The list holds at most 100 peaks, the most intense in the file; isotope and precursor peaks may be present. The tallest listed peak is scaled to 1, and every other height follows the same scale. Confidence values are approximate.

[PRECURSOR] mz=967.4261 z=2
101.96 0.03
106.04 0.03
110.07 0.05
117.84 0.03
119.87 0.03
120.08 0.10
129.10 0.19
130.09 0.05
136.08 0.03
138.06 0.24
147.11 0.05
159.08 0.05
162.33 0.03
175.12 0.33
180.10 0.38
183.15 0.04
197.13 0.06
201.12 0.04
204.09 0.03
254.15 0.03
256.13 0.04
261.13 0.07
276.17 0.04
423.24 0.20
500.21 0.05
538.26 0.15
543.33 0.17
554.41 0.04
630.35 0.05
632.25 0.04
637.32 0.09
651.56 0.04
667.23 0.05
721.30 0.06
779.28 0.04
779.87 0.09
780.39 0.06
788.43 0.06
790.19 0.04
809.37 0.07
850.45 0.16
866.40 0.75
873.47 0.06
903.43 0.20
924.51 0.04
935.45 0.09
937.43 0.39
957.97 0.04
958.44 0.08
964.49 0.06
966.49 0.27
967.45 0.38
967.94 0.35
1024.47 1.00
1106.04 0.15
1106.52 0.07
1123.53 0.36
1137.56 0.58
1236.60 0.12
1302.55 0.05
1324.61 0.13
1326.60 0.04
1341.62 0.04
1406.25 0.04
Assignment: LM(+15.99)GSGMGM(+15.99)LSAGGDVDFTR
Probability correct: 0.75
Alternatives: LMGSGM(+15.99)GM(+15.99)LSAGGDVDFTR 0.20
The doubt is over which residue is modified.
Fragment ions for the leading candidate: 1024.47 [y10], 866.40 [y8], 1137.56 [y11], 937.43 [y9], 175.12 [y1], 423.24 [y3], 538.26 [y4], 120.08 [imm(F)], 637.32 [y5], 958.44 [precursor-18^2], 809.37 [y7], 261.13 [b2], 197.13 [b2-64], 159.08 [internal-SA], 1341.62 [y13], 779.28 [b8-18], 276.17 [y2], 632.25 [b7-18], 201.12 [internal-LS], 254.15 [b3-64]

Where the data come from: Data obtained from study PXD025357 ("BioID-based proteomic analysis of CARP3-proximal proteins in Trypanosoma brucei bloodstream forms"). The specimen is from Trypanosoma brucei. Recorded for this sample: material: cells; time: bloodstream form. Digestion enzyme: trypsin. For these measurements the instrument was Q Exactive. Note that fragments of known charge are reported as if singly charged.